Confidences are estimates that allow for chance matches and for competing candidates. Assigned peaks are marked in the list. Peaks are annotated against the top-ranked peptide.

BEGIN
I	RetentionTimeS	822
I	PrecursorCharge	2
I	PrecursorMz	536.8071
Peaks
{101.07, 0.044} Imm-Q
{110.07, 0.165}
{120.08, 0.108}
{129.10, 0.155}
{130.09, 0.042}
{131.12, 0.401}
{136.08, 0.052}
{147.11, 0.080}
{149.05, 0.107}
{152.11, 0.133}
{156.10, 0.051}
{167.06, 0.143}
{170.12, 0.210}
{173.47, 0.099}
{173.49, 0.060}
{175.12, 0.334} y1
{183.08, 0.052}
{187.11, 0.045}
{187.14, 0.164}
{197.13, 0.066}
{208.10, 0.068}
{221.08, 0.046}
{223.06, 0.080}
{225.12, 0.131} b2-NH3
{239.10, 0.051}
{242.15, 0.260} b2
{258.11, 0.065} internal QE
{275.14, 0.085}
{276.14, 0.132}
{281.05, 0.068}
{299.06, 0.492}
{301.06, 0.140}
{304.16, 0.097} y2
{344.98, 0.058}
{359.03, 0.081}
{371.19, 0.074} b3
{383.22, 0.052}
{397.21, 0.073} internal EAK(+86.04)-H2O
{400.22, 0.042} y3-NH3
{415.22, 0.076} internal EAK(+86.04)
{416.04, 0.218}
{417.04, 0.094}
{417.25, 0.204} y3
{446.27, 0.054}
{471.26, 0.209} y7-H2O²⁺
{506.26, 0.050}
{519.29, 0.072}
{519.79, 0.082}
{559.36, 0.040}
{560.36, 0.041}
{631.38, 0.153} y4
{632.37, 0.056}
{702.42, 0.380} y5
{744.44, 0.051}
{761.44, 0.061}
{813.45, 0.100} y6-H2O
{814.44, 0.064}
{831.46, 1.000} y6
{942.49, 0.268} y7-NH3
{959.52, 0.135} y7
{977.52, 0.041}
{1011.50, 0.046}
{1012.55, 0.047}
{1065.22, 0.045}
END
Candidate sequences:
1) LQEAK(+86.04)LER, fairly high
Modifications: hydroxyisobutyrylation on K5 | Cleavages seen: 7 of 7 | Taxon: Mus musculus | Observed mass: 1071.600 Da | Stretches of unproven order: none

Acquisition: Source organism: Mus musculus. Enzymatic digestion was performed using trypsin. Spectra from Q Exactive Plus, fragmentation method HCD.